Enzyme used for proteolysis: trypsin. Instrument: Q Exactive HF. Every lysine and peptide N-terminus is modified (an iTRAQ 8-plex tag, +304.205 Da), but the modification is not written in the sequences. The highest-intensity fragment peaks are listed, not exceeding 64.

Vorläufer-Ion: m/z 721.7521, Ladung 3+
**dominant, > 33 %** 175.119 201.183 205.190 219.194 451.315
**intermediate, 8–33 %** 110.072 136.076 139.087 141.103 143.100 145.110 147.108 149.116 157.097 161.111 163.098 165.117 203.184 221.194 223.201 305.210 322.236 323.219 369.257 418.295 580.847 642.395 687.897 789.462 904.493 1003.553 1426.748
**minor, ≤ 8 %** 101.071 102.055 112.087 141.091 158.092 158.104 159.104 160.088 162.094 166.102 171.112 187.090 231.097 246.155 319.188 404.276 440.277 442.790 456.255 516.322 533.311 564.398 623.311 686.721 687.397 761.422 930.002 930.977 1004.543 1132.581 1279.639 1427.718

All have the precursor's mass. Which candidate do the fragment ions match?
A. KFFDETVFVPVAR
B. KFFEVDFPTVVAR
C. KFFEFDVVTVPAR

KFFEVDFPTVVAR (B). Matches among the b and y ions: 7 for A, 14 for B and 11 for C.

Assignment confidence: 99%
Peaks accounted for:
m/z 102.06: imm E
m/z 112.09: imm R-NH3
m/z 158.09: y_1-NH3
m/z 175.12: y_1
m/z 246.16: y_2
m/z 305.21: intact tag
m/z 369.26: b_1++
m/z 442.79: b_2++
m/z 516.32: b_3++
m/z 580.85: b_4++
m/z 642.40: y_6
m/z 687.90: b_6++
m/z 761.42: b_7++
m/z 789.46: y_7
m/z 904.49: y_8
m/z 1003.55: y_9
m/z 1132.58: y_10
m/z 1426.75: y_12